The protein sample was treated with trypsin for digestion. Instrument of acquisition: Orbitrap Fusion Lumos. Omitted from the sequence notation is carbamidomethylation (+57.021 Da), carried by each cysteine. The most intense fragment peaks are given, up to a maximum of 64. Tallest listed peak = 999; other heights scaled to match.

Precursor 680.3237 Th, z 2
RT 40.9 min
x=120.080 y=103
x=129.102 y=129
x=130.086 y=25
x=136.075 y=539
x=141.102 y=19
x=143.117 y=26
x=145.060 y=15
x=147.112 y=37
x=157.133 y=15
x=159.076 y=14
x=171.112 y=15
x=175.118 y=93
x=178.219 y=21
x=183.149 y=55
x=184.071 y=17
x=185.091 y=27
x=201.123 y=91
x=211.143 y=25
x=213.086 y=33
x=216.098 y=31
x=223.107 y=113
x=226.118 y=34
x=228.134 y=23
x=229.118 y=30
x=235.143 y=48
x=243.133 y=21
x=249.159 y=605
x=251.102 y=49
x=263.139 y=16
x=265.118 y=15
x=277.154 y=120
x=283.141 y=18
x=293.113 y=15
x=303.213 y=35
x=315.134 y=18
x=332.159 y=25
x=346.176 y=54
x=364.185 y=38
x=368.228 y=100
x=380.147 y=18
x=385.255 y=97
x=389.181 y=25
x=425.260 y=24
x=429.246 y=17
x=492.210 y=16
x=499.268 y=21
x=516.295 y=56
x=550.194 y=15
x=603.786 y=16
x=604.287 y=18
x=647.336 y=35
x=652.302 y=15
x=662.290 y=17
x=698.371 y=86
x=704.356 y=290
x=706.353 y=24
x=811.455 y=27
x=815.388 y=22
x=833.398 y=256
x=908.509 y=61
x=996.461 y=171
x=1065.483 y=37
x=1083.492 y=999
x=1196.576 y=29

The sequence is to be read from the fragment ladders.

For the precursor at m/z 680.3237 in charge state 2+, the neutral mass is 1358.633 Da.

y ladder (C-terminus first), start = water + proton (19.018):
y1 175.118: +156.100 = R
y3 385.255: +210.137 = possibly L/I + P (order not shown)
y4 516.295: +131.040 = M
y5 647.336: +131.041 = M
y6 704.356: +57.020 = G
y7 833.398: +129.042 = E
y8 996.461: +163.063 = Y
y9 1083.492: +87.031 = S
y10 1196.576: +113.084 = L/I
Interval from the last y ion to the full peptide (MH+): 163.06 = Y

The b series is read from the N-terminus and starts from a proton (1.007):
b2 277.154: +276.147 = possibly L/I + Y (order not shown)
b3 364.185: +87.031 = S

Result: YLSYEGMM[210.137]R, incomplete where a mass is shown. Any L could be I.

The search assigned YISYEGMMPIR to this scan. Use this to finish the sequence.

The gap of 210.137 is PI, calculated 210.137.
The whole peptide comes to 1358.636 Da, against 1358.633 measured.

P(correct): 99%
Peak assignments:
immonium Y 136.075
y1 175.118
int. PI-CO 183.149
int. IS 201.123
int. PI 211.143
int. SY-CO 223.107
a2 249.159
int. SY 251.102
int. YE-CO 265.118
b2 277.154
int. YE 293.113
b3-H2O 346.176
b3 364.185
y3-NH3 368.228
int. SYE 380.147
y3 385.255
y4-NH3 499.268
y4 516.295
y5 647.336
y6 704.356
y7-H2O 815.388
y7 833.398
y8 996.461
y9-H2O 1065.483
y9 1083.492
y10 1196.576
Probable second peptide in the scan: DLIEEKGDETPISWLHR (3+, m/z 680.01): b2 229.118, y3 425.260, y5 698.371, y6 811.455, y7 908.509